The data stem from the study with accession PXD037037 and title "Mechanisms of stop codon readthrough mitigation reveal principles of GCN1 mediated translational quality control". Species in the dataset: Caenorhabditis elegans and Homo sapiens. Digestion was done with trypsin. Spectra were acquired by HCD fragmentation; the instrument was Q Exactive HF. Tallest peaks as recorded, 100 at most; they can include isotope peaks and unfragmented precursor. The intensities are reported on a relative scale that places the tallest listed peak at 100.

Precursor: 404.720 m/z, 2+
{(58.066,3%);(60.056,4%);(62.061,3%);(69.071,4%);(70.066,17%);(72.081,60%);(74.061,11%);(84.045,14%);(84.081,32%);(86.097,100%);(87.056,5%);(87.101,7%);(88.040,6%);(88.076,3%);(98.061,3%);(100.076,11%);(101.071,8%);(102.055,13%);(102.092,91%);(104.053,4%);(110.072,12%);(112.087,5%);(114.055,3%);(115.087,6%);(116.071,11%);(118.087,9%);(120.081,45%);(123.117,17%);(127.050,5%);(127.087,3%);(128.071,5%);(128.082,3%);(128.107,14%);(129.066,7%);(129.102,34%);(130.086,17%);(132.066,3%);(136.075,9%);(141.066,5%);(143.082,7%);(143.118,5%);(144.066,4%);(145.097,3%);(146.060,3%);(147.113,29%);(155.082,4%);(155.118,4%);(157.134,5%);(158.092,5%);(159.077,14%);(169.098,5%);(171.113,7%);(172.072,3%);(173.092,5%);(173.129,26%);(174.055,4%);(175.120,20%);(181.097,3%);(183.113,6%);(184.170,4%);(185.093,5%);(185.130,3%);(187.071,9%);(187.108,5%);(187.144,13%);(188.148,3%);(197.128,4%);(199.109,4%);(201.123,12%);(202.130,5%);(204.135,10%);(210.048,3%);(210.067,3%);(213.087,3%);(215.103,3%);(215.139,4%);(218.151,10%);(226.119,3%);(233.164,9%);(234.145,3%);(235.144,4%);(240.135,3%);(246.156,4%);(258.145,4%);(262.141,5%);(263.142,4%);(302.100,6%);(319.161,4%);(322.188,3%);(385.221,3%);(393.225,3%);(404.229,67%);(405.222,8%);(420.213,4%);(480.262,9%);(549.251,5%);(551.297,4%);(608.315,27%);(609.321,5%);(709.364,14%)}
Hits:
#1 VTGASFAR (prob. 99%)
PTMs: none
Intensity explained: 24%
Cleavages seen: 7 of 7
Organism: Caenorhabditis elegans
Order not shown by the fragments: none
Fragment assignments:
- imm(V), 72.081
- imm(F), 120.081
- y6, 608.315
- a2, 173.129
- y1, 175.120
- y7, 709.364
- b2, 201.123
- imm(T), 74.061
- y4, 480.262
- b2-H2O, 183.113
- y6 M+1, 609.321
- y1-NH3, 158.092
- imm(R-NH3), 112.087
- y2, 246.156
- y5, 551.297
- b3, 258.145
- b3-H2O, 240.135
- y3, 393.225